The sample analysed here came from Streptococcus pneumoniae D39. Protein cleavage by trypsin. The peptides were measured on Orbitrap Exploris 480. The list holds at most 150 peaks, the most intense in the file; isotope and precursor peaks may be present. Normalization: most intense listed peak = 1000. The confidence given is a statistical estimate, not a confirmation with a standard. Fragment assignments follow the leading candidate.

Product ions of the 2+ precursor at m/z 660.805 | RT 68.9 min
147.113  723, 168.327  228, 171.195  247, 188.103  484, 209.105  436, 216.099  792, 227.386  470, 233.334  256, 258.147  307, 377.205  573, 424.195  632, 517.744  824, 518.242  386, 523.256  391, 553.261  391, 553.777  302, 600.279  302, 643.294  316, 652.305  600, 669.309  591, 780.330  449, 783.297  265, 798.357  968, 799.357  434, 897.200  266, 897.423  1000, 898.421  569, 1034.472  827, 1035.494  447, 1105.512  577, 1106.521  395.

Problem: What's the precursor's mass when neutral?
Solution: The expression (m/z − 1.00728) × 2 evaluates to 1319.595 Da.

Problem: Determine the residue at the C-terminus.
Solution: Residue: lysine (K).

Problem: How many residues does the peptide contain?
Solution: 11 amino acid residues.

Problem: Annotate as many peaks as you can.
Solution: 147.113 = y1, 188.103 = a2, 209.105 = int AH, 216.099 = b2, 258.147 = y2-H2O, 377.205 = y3, 424.195 = b4, 517.744 = y8(2+), 518.242 = y8(2+) isotope, 523.256 = b5, 553.261 = y9(2+), 652.305 = b6, 669.309 = y5, 780.330 = y6-H2O, 798.357 = y6, 799.357 = y6 isotope, 897.423 = y7, 898.421 = y7 isotope, 1034.472 = y8, 1105.512 = y9, 1106.521 = y9 isotope

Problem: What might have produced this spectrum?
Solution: NTAHVEYETEK
Assignment confidence: 0.99
Alternatives: none found

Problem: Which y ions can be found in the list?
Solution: y1, y3, y5, y6, y7, y8 and y9.